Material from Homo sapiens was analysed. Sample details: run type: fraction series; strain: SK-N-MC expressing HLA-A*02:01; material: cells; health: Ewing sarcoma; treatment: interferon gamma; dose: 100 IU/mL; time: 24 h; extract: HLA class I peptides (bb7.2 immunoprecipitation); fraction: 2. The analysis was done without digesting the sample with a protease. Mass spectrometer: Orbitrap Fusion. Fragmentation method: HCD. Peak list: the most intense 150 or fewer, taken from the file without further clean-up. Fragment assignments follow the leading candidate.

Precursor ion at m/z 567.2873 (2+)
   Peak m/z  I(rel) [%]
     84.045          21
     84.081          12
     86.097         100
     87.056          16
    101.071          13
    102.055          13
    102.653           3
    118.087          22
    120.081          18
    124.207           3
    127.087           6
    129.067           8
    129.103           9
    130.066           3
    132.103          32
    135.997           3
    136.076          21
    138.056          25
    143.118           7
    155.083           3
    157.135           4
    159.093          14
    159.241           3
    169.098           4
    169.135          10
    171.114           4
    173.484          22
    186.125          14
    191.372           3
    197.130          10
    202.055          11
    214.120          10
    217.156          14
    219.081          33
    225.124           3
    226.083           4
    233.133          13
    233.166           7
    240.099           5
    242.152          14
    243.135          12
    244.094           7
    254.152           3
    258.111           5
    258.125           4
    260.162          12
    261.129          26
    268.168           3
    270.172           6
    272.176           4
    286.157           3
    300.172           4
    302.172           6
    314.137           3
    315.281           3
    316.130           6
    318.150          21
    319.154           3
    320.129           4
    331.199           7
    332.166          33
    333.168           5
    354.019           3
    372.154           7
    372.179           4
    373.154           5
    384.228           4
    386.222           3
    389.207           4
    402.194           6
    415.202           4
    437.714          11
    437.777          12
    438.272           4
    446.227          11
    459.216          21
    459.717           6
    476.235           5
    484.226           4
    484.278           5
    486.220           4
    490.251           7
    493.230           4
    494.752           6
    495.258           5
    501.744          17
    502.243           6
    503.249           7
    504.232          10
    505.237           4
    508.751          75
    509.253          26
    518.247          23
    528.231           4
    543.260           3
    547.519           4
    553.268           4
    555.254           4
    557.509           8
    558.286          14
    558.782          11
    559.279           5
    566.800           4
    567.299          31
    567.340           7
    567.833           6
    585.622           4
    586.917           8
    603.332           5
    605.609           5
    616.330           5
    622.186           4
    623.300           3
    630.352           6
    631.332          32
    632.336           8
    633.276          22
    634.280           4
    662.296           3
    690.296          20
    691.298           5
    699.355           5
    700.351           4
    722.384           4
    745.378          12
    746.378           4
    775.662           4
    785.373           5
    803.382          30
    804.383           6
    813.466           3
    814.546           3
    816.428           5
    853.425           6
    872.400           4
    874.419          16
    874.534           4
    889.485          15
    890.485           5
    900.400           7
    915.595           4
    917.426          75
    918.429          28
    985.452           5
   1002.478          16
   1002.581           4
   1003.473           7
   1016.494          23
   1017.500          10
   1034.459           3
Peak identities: 118.09 y1+; 217.16 y2+; 331.20 y3+; 630.35 y6+; 816.43 y7+; 219.08 b2+; 318.15 b3+; 504.23 b4+; 633.28 b5+; 690.30 b6+; 803.38 b7+; 917.43 b8+; 1016.49 b9+; 484.28 y5-NH3+; 155.08 b2-CH4SO+; 254.15 b3-CH4SO+; 486.22 b4-H2O+; 785.37 b7-H2O+; 853.43 b8-CH4SO+; 900.40 b8-NH3+; 476.24 a4+; 558.29 precursor-H2O++; 373.15 WEG internal; 384.23 GLNV internal; 415.20 VWE internal; 84.05 imm. E-H2O; 86.10 imm. L/I; 87.06 imm. N; 102.06 imm. E; 159.09 imm. W; 319.15 b3+ 13C; 505.24 b4+ 13C; 634.28 b5+ 13C; 691.30 b6+ 13C; 804.38 b7+ 13C; 918.43 b8+ 13C; 1017.50 b9+ 13C
Possible peptides:
- AM[+15.9949]VWEGLNVV (near certain)
Formula: C51H80N12O15S
Precursor error: +1.2 ppm
Share of listed intensity explained: 36%
Bonds covered: 8 of 9
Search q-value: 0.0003
Neutral mass: 1132.560 Da